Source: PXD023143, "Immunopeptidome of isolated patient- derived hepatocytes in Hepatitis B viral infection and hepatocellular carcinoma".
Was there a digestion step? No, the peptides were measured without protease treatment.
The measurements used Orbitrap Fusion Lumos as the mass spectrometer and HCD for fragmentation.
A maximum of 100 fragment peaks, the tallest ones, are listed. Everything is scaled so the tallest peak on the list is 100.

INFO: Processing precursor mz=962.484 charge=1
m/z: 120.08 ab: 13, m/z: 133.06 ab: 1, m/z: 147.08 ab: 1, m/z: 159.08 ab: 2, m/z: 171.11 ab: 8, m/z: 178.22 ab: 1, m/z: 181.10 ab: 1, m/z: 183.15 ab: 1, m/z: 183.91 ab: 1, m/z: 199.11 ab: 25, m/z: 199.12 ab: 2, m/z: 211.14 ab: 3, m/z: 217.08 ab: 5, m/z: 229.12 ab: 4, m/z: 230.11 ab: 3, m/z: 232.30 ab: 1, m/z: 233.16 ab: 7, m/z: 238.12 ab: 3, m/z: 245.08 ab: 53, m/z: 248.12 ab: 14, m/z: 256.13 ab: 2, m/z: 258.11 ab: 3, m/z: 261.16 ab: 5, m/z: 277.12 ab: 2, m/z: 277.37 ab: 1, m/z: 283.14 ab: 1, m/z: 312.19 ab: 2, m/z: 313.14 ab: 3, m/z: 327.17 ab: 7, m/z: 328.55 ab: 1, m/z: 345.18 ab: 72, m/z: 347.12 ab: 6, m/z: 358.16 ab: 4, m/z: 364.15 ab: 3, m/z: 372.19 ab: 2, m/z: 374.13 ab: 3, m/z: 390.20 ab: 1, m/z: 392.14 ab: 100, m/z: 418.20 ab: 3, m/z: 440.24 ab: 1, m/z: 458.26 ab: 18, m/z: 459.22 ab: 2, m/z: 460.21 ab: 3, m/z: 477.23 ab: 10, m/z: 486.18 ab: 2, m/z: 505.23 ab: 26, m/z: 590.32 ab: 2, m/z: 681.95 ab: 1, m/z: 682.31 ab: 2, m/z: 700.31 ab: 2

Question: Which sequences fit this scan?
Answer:
- DEFILPTGA [firm, 99%]

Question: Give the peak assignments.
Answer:
147.08  y2
248.12  y3
345.18  y4
458.26  y5
245.08  b2
392.14  b3
505.23  b4
230.11  y3-H2O
327.17  y4-H2O
217.08  a2
364.15  a3
477.23  a4
159.08  TG internal
171.11  PT-CO internal
181.10  PT-H2O internal
183.15  LP-CO internal
199.11  PT internal
211.14  LP internal
233.16  FI-CO internal
238.12  PTG-H2O internal
256.13  PTG internal
261.16  FI internal
277.12  EF internal
312.19  LPT internal
372.19  EFI-H2O internal
390.20  EFI internal
120.08  immonium F